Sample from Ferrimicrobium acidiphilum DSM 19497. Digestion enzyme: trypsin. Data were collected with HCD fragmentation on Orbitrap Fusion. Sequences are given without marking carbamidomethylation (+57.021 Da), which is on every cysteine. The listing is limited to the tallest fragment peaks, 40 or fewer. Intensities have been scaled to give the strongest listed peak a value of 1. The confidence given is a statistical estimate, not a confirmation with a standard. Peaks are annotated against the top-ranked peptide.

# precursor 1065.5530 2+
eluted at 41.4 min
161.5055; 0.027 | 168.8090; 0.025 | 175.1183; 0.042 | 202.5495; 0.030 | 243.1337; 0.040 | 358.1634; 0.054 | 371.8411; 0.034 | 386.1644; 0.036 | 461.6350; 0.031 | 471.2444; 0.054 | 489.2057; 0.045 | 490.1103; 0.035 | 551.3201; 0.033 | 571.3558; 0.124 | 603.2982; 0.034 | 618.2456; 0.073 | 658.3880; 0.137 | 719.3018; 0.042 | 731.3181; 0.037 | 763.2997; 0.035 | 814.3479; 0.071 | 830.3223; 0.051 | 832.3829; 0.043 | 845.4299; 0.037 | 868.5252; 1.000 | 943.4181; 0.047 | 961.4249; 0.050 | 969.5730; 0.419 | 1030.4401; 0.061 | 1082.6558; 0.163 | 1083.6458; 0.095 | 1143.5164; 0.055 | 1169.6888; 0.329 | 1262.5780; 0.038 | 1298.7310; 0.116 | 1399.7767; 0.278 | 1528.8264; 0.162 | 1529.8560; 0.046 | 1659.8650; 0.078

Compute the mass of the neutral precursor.
Evaluating 2 × (m/z − 1.00728) gives 2129.091 Da.

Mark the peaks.
y(8) (868.5252) | y(9) (969.5730) | y(11) (1169.6888) | y(13) (1399.7767) | y(10) (1082.6558) | y(14) (1528.8264) | y(6) (658.3880) | y(5) (571.3558) | y(12) (1298.7310) | y(15) (1659.8650) | b(9)-H2O (1030.4401) | b(10)-H2O (1143.5164) | b(4) (471.2444) | int(DIE) (358.1634) | b(8) (961.4249) | b(7) (832.3829) | y(1) (175.1183) | int(IE) (243.1337) | b(11) (1262.5780)

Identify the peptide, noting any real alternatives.
IDIEMETESLTPISPLSVR
Match confidence: 98%

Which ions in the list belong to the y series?
y1, y5, y6, y8, y9, y10, y11, y12, y13, y14 and y15.